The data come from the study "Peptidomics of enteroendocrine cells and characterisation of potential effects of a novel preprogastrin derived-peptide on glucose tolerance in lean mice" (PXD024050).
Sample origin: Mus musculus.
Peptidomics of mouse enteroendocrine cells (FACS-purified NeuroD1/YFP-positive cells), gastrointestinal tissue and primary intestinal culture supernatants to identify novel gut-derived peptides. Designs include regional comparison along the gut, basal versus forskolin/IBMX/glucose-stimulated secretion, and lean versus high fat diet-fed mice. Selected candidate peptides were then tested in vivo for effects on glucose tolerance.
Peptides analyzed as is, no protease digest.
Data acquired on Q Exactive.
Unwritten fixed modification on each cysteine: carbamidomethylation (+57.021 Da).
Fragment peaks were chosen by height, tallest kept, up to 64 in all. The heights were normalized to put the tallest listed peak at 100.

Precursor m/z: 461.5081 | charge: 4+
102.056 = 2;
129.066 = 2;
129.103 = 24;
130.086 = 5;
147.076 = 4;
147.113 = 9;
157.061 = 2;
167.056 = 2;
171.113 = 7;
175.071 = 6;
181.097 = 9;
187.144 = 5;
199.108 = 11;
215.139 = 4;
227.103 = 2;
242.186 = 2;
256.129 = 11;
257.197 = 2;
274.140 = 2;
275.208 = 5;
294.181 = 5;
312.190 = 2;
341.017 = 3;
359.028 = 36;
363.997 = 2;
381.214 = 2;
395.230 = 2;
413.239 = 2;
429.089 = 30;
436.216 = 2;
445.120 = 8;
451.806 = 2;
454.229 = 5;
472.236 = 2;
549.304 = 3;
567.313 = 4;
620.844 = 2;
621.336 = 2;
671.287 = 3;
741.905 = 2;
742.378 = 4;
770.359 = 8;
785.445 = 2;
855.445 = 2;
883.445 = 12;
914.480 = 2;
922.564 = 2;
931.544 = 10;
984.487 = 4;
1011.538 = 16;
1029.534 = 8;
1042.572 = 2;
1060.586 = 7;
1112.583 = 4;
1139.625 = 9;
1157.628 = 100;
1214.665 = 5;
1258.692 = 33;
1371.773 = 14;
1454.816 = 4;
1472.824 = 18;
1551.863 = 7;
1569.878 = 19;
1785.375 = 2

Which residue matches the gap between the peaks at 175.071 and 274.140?
They sit 99.069 apart, and that matches valine (V) (residue mass 99.068).

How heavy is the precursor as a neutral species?
The value is 1842.003 Da, the product of (m/z − 1.00728) and 4.

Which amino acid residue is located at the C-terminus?
K = lysine.

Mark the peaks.
147.113 = y1 +K | 275.208 = y2 +K | 931.544 = y7 | 1060.586 = y8 +E | 1258.692 = y10 +TP | 1371.773 = y11 +I | 1472.824 = y12 +T | 1569.878 = y13 +P | 785.445 = y13++ | 175.071 = b2 +SS | 274.140 = b3 +V | 472.236 = b5 +PT | 129.103 = y1-H2O | 130.086 = y1-NH3 | 257.197 = y2-H2O | 1042.572 = y8-H2O | 1139.625 = y9-H2O | 620.844 = y10-H2O++ | 621.336 = y10-NH3++ | 1454.816 = y12-H2O | 1551.863 = y13-H2O | 157.061 = b2-H2O | 256.129 = b3-H2O | 454.229 = b5-H2O | 567.313 = b6-H2O | 147.076 = a2 | 171.113 = internal PT-CO | 181.097 = internal PT-H2O | 187.144 = internal TI-CO | 199.108 = internal PT | 215.139 = internal TI | 227.103 = internal PE | 242.186 = internal LK | 294.181 = internal PTI-H2O | 312.190 = internal PTI | 413.239 = internal PTIT | 770.359 = internal PECRQV | 102.056 = E immonium

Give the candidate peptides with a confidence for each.
SSVPTITPECRQVLKK (prob. 99%)

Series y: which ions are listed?
y1, y2, y7, y8, y10, y11, y12 and y13.

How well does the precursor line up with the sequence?
Theoretical m/z = 461.5081, thus error = 0.0 ppm.

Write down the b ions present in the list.
b2, b3 and b5.